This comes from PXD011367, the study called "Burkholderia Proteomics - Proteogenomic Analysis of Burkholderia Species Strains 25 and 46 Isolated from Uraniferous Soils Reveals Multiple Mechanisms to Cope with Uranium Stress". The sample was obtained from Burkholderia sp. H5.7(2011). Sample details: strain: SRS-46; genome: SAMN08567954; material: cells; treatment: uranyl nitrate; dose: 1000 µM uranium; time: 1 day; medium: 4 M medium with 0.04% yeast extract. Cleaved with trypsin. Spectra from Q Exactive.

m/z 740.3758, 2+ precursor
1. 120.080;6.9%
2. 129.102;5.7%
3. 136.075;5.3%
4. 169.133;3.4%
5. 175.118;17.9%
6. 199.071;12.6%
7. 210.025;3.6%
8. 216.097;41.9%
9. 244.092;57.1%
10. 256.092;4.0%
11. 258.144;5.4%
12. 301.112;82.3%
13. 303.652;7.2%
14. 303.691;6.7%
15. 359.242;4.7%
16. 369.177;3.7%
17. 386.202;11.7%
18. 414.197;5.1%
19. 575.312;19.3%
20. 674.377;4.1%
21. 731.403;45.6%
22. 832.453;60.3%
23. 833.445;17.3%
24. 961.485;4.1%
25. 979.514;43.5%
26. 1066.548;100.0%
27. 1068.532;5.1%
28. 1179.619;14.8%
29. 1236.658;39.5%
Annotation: y1 175.118, y3 359.242, y5 575.312, y6 674.377, y7 731.403, y8 832.453, y9 979.514, y10 1066.548, y11 1179.619, y12 1236.658, b2 244.092, b3 301.112, b4 414.197, a2 216.097, a4 386.202, internal-GLS 258.144, Imm-F 120.080
Sequence: GE(cam)GLSFTGVSEAIR [40%]; alternatively (cam)-GEGLSFTGVSEAIR [30%]; alternatively another sequence or form [30%]
Too few site-determining ions to place the modification firmly.